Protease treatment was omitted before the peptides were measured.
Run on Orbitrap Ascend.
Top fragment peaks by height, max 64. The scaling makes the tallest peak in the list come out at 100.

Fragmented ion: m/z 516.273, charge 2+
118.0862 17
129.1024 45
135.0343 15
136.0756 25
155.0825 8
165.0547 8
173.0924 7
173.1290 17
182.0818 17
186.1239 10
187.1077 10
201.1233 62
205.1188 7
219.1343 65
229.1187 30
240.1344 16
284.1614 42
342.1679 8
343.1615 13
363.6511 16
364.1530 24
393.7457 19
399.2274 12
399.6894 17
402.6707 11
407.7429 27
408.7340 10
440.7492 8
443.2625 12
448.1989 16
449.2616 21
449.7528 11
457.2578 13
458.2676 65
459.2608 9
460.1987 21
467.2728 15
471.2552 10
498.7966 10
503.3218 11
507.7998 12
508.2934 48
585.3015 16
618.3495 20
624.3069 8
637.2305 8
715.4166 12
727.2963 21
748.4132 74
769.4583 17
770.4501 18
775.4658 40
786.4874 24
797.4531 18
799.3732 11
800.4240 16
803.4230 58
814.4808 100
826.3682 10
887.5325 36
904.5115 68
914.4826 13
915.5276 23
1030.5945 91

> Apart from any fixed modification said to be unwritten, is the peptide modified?
No.

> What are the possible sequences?
1. VENADGKVTV | firm, 99%

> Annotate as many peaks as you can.
ion	m/z
y1	118.0862
a2	201.1233
y2	219.1343
b2	229.1187
b3	343.1615
y5	503.3218
y6	618.3495
y8	803.4230

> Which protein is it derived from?
BCL-6 corepressor (BCOR, Q6W2J9), residues 1385 to 1394.